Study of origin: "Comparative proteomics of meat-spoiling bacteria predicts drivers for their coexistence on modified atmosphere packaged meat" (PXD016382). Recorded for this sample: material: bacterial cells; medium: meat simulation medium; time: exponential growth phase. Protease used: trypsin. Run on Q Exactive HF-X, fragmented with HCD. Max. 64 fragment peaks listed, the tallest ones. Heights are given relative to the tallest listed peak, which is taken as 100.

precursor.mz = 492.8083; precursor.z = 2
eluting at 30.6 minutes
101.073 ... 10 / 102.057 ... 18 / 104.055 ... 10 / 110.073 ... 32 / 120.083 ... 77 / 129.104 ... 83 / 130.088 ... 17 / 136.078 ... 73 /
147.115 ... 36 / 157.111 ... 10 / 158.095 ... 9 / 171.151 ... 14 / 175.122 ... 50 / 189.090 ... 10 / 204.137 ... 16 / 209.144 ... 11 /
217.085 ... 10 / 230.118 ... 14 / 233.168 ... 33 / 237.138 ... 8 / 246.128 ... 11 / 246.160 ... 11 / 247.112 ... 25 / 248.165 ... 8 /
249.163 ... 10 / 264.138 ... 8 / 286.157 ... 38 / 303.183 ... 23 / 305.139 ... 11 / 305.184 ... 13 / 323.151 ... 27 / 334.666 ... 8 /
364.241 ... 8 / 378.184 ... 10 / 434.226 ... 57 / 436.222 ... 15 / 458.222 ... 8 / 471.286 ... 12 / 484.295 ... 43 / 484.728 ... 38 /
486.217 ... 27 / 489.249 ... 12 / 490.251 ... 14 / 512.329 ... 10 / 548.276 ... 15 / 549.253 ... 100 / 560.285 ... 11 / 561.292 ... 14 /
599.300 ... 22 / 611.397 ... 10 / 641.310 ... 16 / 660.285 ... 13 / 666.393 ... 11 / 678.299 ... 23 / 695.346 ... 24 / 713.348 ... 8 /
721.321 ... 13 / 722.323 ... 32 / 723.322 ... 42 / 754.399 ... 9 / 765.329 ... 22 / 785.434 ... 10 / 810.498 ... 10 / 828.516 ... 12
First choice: RILEVAQR
Chance of being right: 90%
Modified residues: none
Molecular formula: C42H77N15O12
Protein match: Replicative DNA helicase (dnaC, A0A1D2LGJ3)
Residues: 144-151
Organism: Brochothrix thermosphacta
Peak identities: imm Q 101.073, imm E 102.057, y1-H2O 157.111, y1-NH3 158.095, y1 175.122, y2-NH3 286.157, y2 303.183, precursor-NH3²⁺ 484.295, b4 512.329, b5 611.397, b7 810.498, y7 828.516
Probably co-isolated: ANHYLNSEDMQR/3 at m/z 493.23, with b3 323.151, y3 434.226, b4 486.217, y4 549.253, b5 599.300, y5 678.299, b6 713.348, y6 765.329